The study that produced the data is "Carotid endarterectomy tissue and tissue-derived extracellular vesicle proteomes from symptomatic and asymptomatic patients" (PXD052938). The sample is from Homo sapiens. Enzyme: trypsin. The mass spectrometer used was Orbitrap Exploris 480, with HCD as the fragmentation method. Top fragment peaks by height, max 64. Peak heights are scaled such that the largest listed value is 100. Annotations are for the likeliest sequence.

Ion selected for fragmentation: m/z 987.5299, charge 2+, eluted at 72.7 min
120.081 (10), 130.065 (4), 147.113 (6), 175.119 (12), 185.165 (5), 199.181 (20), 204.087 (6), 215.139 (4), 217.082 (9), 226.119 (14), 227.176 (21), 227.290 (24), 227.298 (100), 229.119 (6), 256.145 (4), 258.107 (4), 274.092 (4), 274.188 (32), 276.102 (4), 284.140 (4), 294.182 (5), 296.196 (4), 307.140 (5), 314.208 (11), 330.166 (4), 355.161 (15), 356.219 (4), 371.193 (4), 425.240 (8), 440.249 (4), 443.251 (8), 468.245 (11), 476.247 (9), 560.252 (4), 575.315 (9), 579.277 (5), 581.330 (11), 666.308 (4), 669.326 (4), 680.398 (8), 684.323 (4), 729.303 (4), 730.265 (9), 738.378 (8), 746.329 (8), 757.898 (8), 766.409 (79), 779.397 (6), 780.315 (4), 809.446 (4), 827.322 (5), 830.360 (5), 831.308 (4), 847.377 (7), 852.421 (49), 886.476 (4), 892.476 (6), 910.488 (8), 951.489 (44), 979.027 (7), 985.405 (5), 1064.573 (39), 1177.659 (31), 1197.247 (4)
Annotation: 175.119 -> y1 +R, 274.188 -> y2 +V, 476.247 -> y4 +SD, 575.315 -> y5 +V, 738.378 -> y6 +Y, 852.421 -> y7 +N, 951.489 -> y8 +V, 1064.573 -> y9 +L, 1177.659 -> y10 +L, 766.409 -> y13 2+ +PQE, 227.176 -> b2 +LL, 314.208 -> b3 +S, 443.251 -> b4 +E, 910.488 -> b8, 757.898 -> y13-NH3 2+, 296.196 -> b3-H2O, 425.240 -> b4-H2O, 779.397 -> b7-H2O, 892.476 -> b8-H2O, 199.181 -> a2, 217.082 -> SE internal, 226.119 -> PQ internal, 258.107 -> QE internal, 330.166 -> LSE internal, 355.161 -> EPQ internal, 356.219 -> ELL internal, 371.193 -> QEL internal, 468.245 -> PQEL internal, 581.330 -> PQELL internal, 680.398 -> PQELLV internal
Putative peptide: LLSEPQELLVNYVSDVR, 0.99
Modified residues: none
Molecular formula: C88H144N22O29
Calculated mass: 1973.0470 Da
Precursor mass error: -0.9 ppm
Intensity explained: 63%
Protein match: Cell surface glycoprotein MUC18 (MCAM, P43121)
Location: 331-347
Cleavage: one end was not made by the enzyme